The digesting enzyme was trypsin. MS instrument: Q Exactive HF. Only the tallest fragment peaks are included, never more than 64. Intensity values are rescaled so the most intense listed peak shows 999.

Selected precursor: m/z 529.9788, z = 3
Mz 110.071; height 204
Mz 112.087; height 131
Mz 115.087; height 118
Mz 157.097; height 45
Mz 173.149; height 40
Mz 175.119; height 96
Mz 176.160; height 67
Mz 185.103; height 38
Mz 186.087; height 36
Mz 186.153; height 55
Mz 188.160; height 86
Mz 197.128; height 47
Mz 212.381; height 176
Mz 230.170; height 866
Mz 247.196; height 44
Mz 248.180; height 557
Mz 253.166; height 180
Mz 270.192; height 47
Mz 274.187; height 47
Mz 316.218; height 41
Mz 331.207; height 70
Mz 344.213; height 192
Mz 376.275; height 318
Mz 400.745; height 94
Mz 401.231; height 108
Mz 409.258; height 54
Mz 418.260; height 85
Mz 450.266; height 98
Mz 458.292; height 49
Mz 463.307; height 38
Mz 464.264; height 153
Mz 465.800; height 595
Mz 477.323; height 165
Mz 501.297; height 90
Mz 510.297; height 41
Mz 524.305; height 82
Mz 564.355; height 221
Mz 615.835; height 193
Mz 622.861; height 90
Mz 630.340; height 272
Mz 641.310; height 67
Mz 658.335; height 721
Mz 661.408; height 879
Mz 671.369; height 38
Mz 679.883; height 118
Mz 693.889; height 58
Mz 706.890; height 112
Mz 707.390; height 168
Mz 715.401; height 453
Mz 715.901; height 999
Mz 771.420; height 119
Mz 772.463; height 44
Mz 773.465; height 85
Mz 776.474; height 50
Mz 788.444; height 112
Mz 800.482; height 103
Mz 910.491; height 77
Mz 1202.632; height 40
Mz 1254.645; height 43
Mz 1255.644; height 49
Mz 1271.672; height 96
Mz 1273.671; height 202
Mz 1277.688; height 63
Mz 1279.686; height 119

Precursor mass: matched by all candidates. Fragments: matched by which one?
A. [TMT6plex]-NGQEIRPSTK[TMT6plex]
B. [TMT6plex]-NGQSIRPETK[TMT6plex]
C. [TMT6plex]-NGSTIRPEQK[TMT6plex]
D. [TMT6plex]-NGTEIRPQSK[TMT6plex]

Selected: A, [TMT6plex]-NGQEIRPSTK[TMT6plex].

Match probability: 0.99
Annotation:
imm R-NH3	112.087
tag ion	230.170
a(1)	316.218
y(4)²⁺	331.207
b(1)	344.213
y(1)	376.275
y(5)-NH3²⁺	400.745
b(2)	401.231
y(5)²⁺	409.258
b(6)²⁺	464.264
y(6)²⁺	465.800
y(2)	477.323
a(3)	501.297
p-NH3³⁺	524.305
y(3)	564.355
y(9)²⁺	622.861
a(4)	630.340
b(4)-NH3	641.310
b(4)	658.335
y(4)	661.408
b(5)	771.420
y(5)-NH3	800.482
b(6)-NH3	910.491